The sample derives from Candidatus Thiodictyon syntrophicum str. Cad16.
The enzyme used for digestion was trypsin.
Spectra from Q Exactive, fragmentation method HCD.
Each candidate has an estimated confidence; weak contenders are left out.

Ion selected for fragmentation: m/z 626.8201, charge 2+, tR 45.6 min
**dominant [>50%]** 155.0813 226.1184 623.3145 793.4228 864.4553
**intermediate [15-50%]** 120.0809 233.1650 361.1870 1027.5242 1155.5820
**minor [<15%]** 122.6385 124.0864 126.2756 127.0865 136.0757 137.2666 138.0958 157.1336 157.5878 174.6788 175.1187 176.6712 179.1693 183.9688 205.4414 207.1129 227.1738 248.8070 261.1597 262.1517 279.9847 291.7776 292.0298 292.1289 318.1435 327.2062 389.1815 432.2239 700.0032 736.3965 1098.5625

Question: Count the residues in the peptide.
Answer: The peptide is 12 residues long.

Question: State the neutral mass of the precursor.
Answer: The value is 1251.626 Da, the product of (m/z − 1.00728) and 2.

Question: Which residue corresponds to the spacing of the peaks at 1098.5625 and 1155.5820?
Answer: The gap amounts to 57.0195; the matching residue is glycine (G) at residue mass 57.0215.

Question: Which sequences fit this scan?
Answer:
#1 PGAYAGLPYTSR, probability 0.99

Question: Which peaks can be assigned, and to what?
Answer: a2 (127.0865); immonium Y (136.0757); b2 (155.0813); y1 (175.1187); b3 (226.1184); y2 (262.1517); internal GAY (292.1289); a4 (361.1870); b4 (389.1815); y5 (623.3145); y6 (736.3965); y7 (793.4228); y8 (864.4553); y9 (1027.5242); y10 (1098.5625); y11 (1155.5820)

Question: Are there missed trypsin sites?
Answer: None were missed.